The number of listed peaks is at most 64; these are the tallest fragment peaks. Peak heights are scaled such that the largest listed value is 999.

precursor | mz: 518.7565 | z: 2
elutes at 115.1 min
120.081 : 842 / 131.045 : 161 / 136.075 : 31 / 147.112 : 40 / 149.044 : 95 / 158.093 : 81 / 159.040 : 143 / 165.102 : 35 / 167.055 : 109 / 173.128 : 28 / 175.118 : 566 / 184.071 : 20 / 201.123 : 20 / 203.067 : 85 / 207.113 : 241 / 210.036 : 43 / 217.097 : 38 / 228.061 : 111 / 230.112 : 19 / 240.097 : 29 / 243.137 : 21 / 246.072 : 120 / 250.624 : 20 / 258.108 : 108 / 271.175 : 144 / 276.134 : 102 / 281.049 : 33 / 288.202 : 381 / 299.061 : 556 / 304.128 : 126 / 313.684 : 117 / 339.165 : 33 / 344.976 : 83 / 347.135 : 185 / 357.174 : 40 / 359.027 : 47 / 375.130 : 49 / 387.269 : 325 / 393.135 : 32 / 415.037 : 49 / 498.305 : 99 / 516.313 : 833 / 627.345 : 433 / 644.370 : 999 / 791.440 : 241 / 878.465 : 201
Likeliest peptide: (+43.01)-DSFQEVLR
Assignment confidence: fairly high, 90%
PTMs: carbamylation on the N-terminus
Monoisotopic mass: 1035.4985 Da
Cleavages seen: 7 of 7
Source protein: Collagen alpha-3(VI) chain (COL6A3, P12111)
Neutral mass: 1035.498 Da
Marked peaks:
ion	m/z
imm F	120.081
a1+	131.045
y1-NH3+	158.093
b1+	159.040
y1+	175.118
b2-H2O+	228.061
internal QE-CO	230.112
internal QE-H2O	240.097
b2+	246.072
internal QE	258.108
y2-NH3+	271.175
internal FQ	276.134
y2+	288.202
y5-H2O++	313.684
internal QEV-H2O	339.165
internal QEV	357.174
b3-H2O+	375.130
y3+	387.269
b3+	393.135
y4-H2O+	498.305
y4+	516.313
y5-NH3+	627.345
y5+	644.370
y6+	791.440
y7+	878.465

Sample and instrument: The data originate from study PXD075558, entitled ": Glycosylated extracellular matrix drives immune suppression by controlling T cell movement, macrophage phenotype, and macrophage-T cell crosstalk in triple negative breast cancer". Species: Homo sapiens. The protease here was trypsin. Spectra were acquired on Q Exactive.